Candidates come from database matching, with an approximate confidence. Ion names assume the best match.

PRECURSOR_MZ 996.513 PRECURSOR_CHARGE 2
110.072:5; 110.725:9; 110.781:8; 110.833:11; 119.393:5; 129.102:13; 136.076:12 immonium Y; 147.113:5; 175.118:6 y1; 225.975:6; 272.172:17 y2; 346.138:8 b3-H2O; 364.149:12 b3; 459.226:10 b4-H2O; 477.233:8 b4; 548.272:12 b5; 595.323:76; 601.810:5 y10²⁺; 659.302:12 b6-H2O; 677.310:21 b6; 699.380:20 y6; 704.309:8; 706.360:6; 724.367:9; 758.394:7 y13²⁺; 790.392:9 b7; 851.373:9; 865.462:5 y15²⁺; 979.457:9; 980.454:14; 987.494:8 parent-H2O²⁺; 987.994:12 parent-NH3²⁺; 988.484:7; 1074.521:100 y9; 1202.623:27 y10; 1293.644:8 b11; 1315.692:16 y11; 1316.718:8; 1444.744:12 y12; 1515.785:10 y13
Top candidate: DFTLAELKPYDGLQEPR (probable)
Elemental formula: C90H138N22O29
Theoretical neutral mass: 1991.0000 Da
Bonds covered: 10 of 16
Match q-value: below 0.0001
Organism: Scophthalmus maximus

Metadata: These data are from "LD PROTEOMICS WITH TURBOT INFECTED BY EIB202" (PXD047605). Material from Scophthalmus maximus was analysed. Conditions of this sample: material: liver lipid droplets; time: 48 hours post-injection; treatment: PBS injection (control). Digested with trypsin. Instrument: Q Exactive HF (fragmentation by HCD).